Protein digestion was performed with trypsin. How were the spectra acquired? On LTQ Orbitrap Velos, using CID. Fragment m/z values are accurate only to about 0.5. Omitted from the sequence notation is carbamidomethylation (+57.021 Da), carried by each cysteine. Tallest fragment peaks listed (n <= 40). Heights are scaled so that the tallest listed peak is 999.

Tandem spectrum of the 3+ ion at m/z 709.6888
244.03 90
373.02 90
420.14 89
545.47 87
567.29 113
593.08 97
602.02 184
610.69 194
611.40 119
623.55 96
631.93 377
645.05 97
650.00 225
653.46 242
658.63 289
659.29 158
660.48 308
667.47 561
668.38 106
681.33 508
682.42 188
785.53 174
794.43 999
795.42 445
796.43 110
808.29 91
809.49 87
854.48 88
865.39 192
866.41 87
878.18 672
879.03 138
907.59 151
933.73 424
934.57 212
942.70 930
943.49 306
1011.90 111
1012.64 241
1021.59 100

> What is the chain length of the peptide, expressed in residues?
Residue count: 20.

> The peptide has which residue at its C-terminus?
That is lysine (K).

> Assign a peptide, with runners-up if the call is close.
NEEGQHLGPGSNILNFSVSK
Probability correct: 99%

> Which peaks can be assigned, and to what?
  420.14 y4
  567.29 y5
  681.33 y6
  794.43 y7
  907.59 y8
  1021.59 y9
  631.93 y12^2+
  660.48 y13^2+
  785.53 y15^2+
  878.18 y17^2+
  942.70 y18^2+
  244.03 b2
  373.02 b3
  808.29 b7
  865.39 b8
  610.69 b12^2+
  667.47 b13^2+
  854.48 b16^2+
  682.42 y6 isotope
  795.42 y7 isotope
  866.41 b8 isotope